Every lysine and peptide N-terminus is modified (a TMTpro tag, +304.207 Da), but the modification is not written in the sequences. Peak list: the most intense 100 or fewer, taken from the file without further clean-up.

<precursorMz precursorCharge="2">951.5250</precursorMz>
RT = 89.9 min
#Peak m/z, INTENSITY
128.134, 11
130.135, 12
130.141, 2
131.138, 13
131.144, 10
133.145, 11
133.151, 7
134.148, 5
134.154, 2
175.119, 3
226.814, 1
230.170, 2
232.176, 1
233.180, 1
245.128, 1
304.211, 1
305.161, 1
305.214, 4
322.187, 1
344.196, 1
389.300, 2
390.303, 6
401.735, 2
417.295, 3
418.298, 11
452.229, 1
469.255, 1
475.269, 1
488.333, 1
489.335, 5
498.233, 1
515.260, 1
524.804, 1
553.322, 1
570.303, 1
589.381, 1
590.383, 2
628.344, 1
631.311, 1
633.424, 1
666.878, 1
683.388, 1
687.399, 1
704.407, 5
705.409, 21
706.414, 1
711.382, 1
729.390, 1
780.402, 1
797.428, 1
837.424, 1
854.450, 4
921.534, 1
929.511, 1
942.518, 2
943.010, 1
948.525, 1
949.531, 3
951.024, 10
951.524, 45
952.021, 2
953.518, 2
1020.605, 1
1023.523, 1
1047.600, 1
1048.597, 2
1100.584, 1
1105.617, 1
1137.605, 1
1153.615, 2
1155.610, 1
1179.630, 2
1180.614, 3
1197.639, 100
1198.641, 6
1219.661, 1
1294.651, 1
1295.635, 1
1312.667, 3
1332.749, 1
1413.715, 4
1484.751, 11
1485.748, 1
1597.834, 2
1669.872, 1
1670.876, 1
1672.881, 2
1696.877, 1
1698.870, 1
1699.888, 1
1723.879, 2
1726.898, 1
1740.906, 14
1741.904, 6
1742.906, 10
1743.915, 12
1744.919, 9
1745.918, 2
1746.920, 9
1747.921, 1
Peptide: IATDPFVGNLTFFR (prob. 99%)
Mods: only the fixed ones | Elemental formula: C84[13C]7H137N19[15N]2O23 | Cleavages seen: 13 of 13 | Residues whose order the peaks leave open: none
Peak annotations: y1 175.12, y2 322.19, y3 469.26, y4 570.30, y5 683.39, y6 797.43, y7 854.45, y8 953.52, y9 1100.58, y10 1197.64, y11 1312.67, y12 1413.72, y13 1484.75, b1 418.30, b2 489.34, b3 590.38, b4 705.41, b6 949.53, b7 1048.60, b8 1105.62, b9 1219.66, b10 1332.75, y2-NH3 305.16, y3-NH3 452.23, y6-NH3 780.40, y7-NH3 837.42, y10-H2O 1179.63, y10-NH3 1180.61, y11-H2O 1294.65, y11-NH3 1295.64, b4-H2O 687.40, a1 390.30, a6 921.53, a7 1020.61, parent-H2O++ 942.52, parent++ 951.52, internal PF 245.13, internal PFV 344.20, internal PFVGN 515.26, internal PFVGNL 628.34, tag ion 305.21, reporter ion 128.13, reporter ion 130.14, reporter ion 130.14, reporter ion 131.14, reporter ion 131.14, reporter ion 133.15, reporter ion 133.15, reporter ion 134.15, reporter ion 134.15, b4 M+1 706.41, parent++ M+1 952.02, y10 M+1 1198.64, y13 M+1 1485.75

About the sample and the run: Cleaved with trypsin. The instrument was Orbitrap Fusion Lumos.